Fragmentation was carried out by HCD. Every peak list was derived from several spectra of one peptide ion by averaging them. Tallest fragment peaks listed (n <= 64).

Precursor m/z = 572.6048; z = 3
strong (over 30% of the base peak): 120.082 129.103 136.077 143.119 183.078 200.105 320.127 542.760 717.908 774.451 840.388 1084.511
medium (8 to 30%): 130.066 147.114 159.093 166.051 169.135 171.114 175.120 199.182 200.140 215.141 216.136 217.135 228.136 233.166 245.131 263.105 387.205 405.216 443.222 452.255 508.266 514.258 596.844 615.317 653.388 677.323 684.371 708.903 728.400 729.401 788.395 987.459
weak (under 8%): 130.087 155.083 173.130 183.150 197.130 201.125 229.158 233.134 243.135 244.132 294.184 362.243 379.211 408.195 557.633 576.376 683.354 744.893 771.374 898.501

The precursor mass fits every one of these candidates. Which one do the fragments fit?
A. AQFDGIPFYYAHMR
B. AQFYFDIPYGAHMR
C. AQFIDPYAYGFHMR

Answer: A, AQFDGIPFYYAHMR.

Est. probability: 0.99
Annotated peaks:
y8+	1084.511
F immonium	120.082
int. FDG	320.127
b2+	200.105
y6+	840.388
Y immonium	136.077
b2-NH3+	183.078
y8++	542.760
y5+	677.323
y1+	175.120
y7+	987.459
y4+	514.258
y3+	443.222
int. PFY	408.195